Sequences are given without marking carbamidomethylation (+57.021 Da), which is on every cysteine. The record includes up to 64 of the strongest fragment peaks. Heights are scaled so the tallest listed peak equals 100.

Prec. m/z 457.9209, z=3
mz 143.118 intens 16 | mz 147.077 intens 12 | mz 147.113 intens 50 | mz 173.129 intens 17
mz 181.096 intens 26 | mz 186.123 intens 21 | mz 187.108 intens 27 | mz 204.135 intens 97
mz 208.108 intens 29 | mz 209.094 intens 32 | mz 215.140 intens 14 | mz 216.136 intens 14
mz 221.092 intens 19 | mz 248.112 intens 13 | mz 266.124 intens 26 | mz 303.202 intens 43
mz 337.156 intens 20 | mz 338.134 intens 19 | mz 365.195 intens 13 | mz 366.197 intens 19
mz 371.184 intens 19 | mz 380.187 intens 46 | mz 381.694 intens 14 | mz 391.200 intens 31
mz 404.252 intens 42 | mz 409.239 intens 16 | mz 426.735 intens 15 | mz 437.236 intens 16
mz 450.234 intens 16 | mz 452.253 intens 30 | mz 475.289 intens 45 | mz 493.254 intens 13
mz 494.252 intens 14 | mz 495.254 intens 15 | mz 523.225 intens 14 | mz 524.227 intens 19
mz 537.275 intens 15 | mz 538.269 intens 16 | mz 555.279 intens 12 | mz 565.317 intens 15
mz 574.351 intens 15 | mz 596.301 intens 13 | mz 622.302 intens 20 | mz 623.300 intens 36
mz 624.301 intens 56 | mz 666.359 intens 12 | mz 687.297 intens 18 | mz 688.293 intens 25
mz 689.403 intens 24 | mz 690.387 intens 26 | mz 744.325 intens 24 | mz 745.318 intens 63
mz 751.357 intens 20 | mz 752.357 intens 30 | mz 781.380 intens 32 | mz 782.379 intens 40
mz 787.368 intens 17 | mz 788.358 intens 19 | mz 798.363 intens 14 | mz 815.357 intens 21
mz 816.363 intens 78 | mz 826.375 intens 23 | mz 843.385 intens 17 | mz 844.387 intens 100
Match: QPELSKDVATVGK
Confidence in the match: 0.99
Modifications: none
Molecular formula: C59H102N16O21
Theoretical neutral mass: 1370.7405 Da
Precursor error: +0.2 ppm
Bonds covered: 7 of 12
Order not shown by the fragments: Q1-S5, K6-D7
Peak annotations: 204.135 [y2], 147.113 [y1], 475.289 [y5], 303.202 [y3], 404.252 [y4], 781.380 [b7-NH3], 209.094 [b2-NH3], 452.253 [precursor-NH3+++], 208.108 [b2-H2O], 187.108 [y2-NH3], 186.123 [y2-H2O], 337.156 [b3-H2O], 338.134 [b3-NH3], 450.234 [b4-H2O], 409.239 [y8++], 565.317 [y11-NH3++], 574.351 [y6], 537.275 [b5-H2O], 555.279 [b5]

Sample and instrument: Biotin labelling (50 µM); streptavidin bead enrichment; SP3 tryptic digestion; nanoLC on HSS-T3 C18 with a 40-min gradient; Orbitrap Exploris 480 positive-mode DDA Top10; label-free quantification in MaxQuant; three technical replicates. Experimental condition: organism: Plasmodium falciparum; strain: NF54; extract: streptavidin pull-down of biotinylated proteins; method: nanoLC-MS/MS Orbitrap Exploris 480 DDA positive mode. Protease: trypsin. MS/MS fragmentation: HCD.